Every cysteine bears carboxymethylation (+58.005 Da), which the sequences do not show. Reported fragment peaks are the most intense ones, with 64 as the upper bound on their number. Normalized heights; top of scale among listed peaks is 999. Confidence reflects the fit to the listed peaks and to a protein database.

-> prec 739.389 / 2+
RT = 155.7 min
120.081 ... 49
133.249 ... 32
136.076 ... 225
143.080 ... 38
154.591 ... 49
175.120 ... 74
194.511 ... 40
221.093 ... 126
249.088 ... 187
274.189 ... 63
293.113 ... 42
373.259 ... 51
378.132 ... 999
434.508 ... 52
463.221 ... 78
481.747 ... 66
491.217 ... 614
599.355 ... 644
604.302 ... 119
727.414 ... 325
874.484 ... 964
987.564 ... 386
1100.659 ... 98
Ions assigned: immonium F at 120.08, immonium Y at 136.08, y1 at 175.12, a2 at 221.09, b2 at 249.09, y2 at 274.19, internal YE at 293.11, y3 at 373.26, b3 at 378.13, a4 at 463.22, b4 at 491.22, y5 at 599.36, b5 at 604.30, y6 at 727.41, y7 at 874.48, y8 at 987.56, y9 at 1100.66
Peptide call: (+27.99)-GYELLFQPEVVR (prob. 0.90)
PTMs: formylation on the N-terminus
Formula: C69H104N16O20
Monoisotopic mass: 1476.7613 Da
Bonds covered: 9 of 11
From protein: Catenin delta-1 (CTNND1, O60716)
Residues: 655-666
Protein's organism: Homo sapiens
Observed mass: 1476.763 Da
Stretches of unproven order: G1-Y2, P8-E9

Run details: Source species: Homo sapiens. Sample details: material: immortalized podocytes, streptavidin pulldown; treatment: BioID bait Rac1; genotype: wild type. Proteolysis: trypsin. What were the spectra measured on? Orbitrap Fusion.